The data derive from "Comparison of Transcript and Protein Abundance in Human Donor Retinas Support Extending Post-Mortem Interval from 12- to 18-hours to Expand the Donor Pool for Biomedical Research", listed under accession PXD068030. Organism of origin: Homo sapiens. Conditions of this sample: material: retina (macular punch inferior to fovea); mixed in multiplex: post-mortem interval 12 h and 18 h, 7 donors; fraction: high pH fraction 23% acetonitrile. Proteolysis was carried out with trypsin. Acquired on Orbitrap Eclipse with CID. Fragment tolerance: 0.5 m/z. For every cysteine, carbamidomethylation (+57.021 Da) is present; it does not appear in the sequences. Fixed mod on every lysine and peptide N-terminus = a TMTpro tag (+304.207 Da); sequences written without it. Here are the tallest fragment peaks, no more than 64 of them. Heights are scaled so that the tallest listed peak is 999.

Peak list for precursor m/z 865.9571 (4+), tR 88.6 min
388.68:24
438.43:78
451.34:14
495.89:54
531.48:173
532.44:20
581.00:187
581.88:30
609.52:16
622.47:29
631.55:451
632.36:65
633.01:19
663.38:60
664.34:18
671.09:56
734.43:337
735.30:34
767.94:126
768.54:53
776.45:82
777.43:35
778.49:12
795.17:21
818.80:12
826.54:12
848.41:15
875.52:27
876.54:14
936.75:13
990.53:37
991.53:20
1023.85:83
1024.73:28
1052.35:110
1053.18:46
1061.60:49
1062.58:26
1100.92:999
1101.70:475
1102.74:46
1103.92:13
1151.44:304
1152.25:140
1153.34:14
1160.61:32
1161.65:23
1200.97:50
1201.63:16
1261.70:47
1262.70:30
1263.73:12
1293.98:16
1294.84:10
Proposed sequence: GWDLVDAVTPGPQPTLEQLEEGGPRPLER (very likely)
Modified residues: only the fixed ones; Explained intensity: 69%; Bond coverage: 9 of 28; From protein: Inverted formin-2 (INF2, Q27J81); Protein positions: 1046-1074; Measured neutral mass: 3459.799 Da; Residues whose order the peaks leave open: G1-D3, P12-R29
Fragment assignments: y18++ at 1023.85 | y19++ at 1052.35 | y20++ at 1100.92 | y20+++ at 734.43 | y21++ at 1151.44 | y21+++ at 767.94 | b3+ at 663.38 | b4+ at 776.45 | b5+ at 875.52 | b6+ at 990.53 | b7+ at 1061.60 | b7++ at 531.48 | b8+ at 1160.61 | b8++ at 581.00 | b9+ at 1261.70 | b9++ at 631.55 | b3+ isotope at 664.34 | b4+ isotope at 777.43 | b5+ isotope at 876.54 | b6+ isotope at 991.53 | b7+ isotope at 1062.58 | b9+ isotope at 1262.70